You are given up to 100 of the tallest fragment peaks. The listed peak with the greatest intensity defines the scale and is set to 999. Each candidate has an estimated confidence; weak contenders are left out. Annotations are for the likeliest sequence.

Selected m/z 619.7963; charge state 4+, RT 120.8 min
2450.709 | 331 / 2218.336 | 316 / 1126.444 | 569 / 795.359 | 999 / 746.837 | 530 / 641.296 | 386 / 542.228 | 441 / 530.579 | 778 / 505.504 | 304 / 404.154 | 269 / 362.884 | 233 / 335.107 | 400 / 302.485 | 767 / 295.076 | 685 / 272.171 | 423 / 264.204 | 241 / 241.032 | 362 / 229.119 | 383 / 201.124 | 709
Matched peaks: 201.12 a2, 229.12 b2, 530.58 y13+++, 746.84 y12++, 795.36 y13++, 1126.44 y8
Proposed peptide: DIIDFPSVPPGVLYDVSHQC(cys)R
Certainty: 0.35

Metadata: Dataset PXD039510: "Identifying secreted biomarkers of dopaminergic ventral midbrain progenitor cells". Origin (species): Homo sapiens. Day 17 low-protein (0.2% N2) culture supernatant: urea denaturation, DTT/IAA, ethanol precipitation, trypsin digestion, iRT peptides; vesicles enriched by ultracentrifugation. Label-free DDA/DIA on Q Exactive HF-X. The sample: method: label-free LC-MS/MS, Q Exactive HF-X. Peptides were produced with trypsin as the protease. Fragmentation method: HCD.